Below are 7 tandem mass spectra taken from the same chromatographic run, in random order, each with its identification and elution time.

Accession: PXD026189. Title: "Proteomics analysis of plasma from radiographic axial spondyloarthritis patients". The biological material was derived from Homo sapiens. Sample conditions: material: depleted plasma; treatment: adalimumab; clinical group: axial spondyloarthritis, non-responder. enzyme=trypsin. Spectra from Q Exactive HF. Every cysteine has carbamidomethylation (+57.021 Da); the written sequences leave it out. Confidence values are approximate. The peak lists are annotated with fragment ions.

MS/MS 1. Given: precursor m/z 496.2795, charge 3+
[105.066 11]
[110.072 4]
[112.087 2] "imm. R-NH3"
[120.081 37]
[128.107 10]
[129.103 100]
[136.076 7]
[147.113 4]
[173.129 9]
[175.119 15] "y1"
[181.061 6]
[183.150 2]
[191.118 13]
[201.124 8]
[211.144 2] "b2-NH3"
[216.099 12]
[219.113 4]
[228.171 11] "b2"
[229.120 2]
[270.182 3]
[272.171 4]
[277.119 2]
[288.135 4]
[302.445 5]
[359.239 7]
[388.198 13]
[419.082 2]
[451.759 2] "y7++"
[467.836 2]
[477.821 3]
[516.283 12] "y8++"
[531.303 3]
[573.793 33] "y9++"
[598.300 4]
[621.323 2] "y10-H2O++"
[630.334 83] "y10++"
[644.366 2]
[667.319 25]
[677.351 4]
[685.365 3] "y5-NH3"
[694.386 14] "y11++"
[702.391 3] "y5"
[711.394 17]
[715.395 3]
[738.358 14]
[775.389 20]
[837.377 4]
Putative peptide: VKIDQ[+0.9840]TVEELRR
Assignment confidence: almost certain
Retention time: 35.8 min

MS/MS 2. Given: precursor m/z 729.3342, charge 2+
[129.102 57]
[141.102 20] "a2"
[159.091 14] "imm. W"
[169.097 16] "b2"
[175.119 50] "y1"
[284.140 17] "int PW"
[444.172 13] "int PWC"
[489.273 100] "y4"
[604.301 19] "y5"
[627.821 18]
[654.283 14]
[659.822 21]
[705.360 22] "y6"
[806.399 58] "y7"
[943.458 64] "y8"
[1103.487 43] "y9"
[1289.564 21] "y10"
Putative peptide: APWCHTTN[+0.9840]SQVR
Assignment confidence: highly likely
Other possibilities: APWCHTTNSQ[+0.9840]VR - less likely
The fragments leave the site open.
Retention time: 22.8 min

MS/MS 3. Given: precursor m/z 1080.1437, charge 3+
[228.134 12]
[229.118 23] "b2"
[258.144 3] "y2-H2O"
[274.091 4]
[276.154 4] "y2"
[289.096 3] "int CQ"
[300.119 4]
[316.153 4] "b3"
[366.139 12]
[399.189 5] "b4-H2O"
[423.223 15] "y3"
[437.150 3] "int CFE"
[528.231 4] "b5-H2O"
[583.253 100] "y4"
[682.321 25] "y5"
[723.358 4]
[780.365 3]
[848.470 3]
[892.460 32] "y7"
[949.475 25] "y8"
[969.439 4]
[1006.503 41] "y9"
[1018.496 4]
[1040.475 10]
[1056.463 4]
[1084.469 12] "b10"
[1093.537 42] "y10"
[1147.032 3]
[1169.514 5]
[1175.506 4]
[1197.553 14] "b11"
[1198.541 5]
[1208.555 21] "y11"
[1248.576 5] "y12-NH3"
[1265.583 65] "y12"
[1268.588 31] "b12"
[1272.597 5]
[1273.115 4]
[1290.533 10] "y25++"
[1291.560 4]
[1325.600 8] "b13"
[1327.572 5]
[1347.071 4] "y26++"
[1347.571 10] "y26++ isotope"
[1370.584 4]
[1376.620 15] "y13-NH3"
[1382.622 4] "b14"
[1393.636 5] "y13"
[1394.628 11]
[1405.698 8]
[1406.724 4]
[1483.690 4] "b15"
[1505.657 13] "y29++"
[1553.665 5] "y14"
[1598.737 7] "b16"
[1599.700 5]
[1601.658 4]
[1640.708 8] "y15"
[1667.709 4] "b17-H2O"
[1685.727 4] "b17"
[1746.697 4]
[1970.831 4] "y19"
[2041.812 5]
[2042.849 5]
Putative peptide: VQ[+0.9840]STELCAGHLAGGTDSCQGDSGGPLVCFEK
Assignment confidence: highly likely
Retention time: 62.5 min

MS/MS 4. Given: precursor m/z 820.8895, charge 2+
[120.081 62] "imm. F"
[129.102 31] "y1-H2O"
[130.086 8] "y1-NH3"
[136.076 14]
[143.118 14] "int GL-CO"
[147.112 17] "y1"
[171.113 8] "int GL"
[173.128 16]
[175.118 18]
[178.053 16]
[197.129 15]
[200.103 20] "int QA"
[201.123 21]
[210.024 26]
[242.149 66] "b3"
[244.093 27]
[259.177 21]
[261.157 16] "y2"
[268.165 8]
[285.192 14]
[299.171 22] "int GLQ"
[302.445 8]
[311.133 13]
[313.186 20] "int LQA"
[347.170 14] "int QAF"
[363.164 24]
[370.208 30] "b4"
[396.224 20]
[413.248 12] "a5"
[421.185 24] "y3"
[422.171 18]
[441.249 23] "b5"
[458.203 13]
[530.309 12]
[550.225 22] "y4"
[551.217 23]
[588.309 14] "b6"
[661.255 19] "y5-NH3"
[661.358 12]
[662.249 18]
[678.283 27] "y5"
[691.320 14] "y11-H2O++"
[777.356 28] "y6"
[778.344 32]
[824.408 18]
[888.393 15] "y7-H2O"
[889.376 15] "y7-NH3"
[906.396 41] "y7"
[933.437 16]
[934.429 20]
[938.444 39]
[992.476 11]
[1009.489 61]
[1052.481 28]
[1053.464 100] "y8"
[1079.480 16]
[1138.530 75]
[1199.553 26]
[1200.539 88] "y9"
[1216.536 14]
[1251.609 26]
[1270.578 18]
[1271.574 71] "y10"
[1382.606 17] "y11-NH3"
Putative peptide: AGLQAFFQ[+0.9840]VQECNK
Assignment confidence: highly likely
Retention time: 73.4 min

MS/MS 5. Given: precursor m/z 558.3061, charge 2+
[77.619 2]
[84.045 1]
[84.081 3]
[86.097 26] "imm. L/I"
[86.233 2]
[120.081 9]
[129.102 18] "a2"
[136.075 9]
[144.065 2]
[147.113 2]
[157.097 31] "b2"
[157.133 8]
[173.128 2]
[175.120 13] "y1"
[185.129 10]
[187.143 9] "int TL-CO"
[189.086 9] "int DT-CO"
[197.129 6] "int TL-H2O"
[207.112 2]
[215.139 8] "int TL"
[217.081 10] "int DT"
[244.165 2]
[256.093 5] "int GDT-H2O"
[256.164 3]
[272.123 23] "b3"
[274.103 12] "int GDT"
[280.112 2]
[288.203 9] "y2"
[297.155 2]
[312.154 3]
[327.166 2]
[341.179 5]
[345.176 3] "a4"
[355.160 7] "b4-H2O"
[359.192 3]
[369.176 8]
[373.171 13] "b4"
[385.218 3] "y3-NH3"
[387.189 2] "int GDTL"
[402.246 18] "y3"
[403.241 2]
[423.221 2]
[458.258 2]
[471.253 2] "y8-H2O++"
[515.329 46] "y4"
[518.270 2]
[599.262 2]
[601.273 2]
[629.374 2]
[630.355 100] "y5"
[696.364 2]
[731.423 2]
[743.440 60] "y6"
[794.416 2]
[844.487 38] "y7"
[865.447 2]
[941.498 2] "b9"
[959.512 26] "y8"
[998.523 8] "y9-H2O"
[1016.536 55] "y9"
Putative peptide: VGDTLN[+0.9840]LNLR
Assignment confidence: almost certain
Retention time: 57.6 min

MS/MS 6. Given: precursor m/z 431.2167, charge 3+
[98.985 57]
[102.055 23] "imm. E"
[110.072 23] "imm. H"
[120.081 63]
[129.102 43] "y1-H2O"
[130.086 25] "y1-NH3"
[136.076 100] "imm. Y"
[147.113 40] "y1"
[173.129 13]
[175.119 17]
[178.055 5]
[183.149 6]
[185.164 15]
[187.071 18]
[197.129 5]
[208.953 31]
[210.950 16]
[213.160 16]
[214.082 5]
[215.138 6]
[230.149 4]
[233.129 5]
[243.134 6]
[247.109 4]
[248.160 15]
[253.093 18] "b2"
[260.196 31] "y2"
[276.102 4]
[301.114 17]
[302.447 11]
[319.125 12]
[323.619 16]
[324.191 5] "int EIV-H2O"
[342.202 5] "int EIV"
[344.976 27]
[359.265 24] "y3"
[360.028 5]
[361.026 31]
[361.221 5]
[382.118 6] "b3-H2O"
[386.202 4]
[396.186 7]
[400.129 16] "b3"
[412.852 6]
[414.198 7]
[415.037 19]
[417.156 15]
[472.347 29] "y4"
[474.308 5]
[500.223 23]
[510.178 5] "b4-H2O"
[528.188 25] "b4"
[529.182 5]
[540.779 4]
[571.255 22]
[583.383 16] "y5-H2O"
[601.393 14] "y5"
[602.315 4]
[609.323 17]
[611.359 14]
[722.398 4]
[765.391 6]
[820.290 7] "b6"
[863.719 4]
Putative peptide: N[+0.9840]HM[+15.9949]QYEIVIK
Assignment confidence: almost certain
Retention time: 40.1 min

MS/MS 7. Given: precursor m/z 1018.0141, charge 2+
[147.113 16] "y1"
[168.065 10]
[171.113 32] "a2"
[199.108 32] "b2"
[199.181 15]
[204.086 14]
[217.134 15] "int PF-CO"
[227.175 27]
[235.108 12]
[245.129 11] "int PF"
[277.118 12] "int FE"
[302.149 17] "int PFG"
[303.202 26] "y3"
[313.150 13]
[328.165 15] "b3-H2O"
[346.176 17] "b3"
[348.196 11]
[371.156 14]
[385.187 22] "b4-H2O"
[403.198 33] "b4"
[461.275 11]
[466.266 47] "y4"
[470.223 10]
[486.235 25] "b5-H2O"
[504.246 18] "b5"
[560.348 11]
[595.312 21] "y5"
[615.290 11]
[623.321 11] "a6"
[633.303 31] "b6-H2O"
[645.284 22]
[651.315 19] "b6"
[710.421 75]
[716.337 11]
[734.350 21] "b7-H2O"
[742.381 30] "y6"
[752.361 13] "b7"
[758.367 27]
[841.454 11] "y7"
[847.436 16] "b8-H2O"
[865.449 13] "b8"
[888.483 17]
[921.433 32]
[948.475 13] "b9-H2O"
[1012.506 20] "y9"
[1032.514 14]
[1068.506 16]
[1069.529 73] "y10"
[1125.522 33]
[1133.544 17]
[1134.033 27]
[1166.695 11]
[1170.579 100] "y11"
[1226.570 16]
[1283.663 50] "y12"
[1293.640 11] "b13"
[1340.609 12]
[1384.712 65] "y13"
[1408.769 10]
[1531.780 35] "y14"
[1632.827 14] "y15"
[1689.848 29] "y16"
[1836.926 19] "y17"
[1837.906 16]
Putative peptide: TPFGTFTLTGGNVFEYGVK
Assignment confidence: almost certain
Retention time: 83.2 min